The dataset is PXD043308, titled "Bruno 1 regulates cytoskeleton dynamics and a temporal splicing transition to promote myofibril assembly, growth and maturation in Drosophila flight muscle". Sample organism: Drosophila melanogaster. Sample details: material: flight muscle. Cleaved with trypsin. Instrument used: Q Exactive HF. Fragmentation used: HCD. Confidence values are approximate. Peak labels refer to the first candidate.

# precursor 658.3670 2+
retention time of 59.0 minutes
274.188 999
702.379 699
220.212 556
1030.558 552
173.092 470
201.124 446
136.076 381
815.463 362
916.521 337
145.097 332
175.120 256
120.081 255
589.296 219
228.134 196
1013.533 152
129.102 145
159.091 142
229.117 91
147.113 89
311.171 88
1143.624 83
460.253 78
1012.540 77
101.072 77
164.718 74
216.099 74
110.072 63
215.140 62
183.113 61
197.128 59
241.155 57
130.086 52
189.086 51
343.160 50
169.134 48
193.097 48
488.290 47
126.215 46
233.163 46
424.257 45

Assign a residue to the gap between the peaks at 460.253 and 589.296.
Gap: 129.043 | Match: glutamate (E) | Residue mass: 129.043

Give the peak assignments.
175.12: y1 +R; 274.19: y2 +V; 460.25: y4 +AD; 589.30: y5 +E; 702.38: y6 +L; 815.46: y7 +I; 916.52: y8 +T; 1030.56: y9 +N; 173.09: b2 +TA; 1012.54: y9-H2O; 1013.53: y9-NH3; 145.10: a2; 197.13: int(TI-H2O); 215.14: int(TI); 216.10: int(NT); 228.13: int(IN)

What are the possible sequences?
TAINTILEADVR
Probability: 0.99

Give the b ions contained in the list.
b2.